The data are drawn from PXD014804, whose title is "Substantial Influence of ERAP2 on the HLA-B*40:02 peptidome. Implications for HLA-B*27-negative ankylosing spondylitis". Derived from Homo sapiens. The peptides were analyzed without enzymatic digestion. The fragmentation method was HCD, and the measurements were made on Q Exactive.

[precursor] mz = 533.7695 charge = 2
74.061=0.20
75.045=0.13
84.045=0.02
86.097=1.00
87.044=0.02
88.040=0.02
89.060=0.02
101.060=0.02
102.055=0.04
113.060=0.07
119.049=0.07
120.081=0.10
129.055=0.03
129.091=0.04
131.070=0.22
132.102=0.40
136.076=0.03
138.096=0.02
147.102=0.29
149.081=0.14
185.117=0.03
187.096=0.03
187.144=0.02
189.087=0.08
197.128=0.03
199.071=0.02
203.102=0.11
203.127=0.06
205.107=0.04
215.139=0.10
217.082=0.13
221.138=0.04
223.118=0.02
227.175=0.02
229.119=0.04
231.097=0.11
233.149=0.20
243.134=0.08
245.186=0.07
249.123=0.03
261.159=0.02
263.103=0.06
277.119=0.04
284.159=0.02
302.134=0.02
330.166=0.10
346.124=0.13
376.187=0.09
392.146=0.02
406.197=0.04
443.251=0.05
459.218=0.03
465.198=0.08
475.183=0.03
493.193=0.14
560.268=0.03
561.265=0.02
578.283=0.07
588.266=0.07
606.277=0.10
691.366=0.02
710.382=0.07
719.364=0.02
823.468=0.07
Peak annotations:
a1	74.061
imm(E-H2O)	84.045
imm(L/I)	86.097
imm(D)	88.040
imm(E)	102.055
imm(F)	120.081
y1	132.102
internal DT-CO	189.087
internal DT-H2O	199.071
a2	203.102
y2-H2O	215.139
internal DT	217.082
internal II	227.175
internal ID	229.119
b2	231.097
y2	233.149
internal FI	261.159
internal DF	263.103
y3-H2O	330.166
b3	346.124
internal DFI	376.187
internal EDF	392.146
y4-H2O	443.251
a4	465.198
b4-H2O	475.183
b4	493.193
a5	578.283
b5-H2O	588.266
b5	606.277
a6	691.366
b6	719.364
Rank 1: TEDFIIDTL - 0.99
Chemical formula: C48H75N9O18 | Monoisotopic mass: 1065.5230 Da | Error: +1.3 ppm | Backbone bonds with an ion: 7 of 8 | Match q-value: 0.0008 | Organism: Homo sapiens | Neutral mass: 1065.524 Da